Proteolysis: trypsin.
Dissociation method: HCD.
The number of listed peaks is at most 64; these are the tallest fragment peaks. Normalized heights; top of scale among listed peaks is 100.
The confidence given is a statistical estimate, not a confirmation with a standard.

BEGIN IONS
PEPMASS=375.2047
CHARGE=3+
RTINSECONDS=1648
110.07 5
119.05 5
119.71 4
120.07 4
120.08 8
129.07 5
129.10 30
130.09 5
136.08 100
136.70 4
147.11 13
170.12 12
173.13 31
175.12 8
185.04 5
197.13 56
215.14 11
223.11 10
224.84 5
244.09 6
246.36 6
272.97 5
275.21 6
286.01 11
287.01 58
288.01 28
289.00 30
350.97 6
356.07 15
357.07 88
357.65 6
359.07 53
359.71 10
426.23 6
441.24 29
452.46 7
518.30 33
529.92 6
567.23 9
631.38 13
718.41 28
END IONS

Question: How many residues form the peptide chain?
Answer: A total of 9 residues.

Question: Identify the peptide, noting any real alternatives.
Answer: ELYSLNEKK
Confidence: 0.99

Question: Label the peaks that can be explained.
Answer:
147.11  y1
275.21  y2
518.30  y4
631.38  y5
718.41  y6
359.71  y6²⁺
441.24  y7²⁺
129.10  y1-H2O
130.09  y1-NH3
215.14  a2
136.08  imm. Y